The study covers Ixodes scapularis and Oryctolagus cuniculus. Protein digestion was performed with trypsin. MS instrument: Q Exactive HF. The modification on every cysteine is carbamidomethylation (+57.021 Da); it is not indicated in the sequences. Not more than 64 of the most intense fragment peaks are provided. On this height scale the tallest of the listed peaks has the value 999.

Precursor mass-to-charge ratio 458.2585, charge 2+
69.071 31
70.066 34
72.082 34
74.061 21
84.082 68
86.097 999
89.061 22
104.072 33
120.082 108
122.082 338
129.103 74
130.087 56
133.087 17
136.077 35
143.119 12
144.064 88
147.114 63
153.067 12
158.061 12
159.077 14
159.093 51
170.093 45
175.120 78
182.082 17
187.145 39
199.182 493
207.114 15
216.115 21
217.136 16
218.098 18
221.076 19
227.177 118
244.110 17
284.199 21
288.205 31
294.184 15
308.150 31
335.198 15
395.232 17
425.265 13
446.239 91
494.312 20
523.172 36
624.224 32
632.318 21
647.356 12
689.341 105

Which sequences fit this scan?
ILGWGVDR
P(correct): 90%

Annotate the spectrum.
imm. V = 72.082; imm. L/I = 86.097; imm. W = 159.093; y1 = 175.120; a2 = 199.182; GW-CO internal = 216.115; b2 = 227.177; GW internal = 244.110; b3 = 284.199; y5-NH3++ = 308.150; y4 = 446.239; y5 = 632.318; y6 = 689.341

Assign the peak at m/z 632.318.
m/z 632.318: y5, the last 5 residues (WGVDR), charge 1+.

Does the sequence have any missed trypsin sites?
No missed sites.

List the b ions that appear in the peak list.
b2 and b3.

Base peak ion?
The peak at m/z 86.097 comes from imm. L/I, that is, the immonium ion of leucine or isoleucine.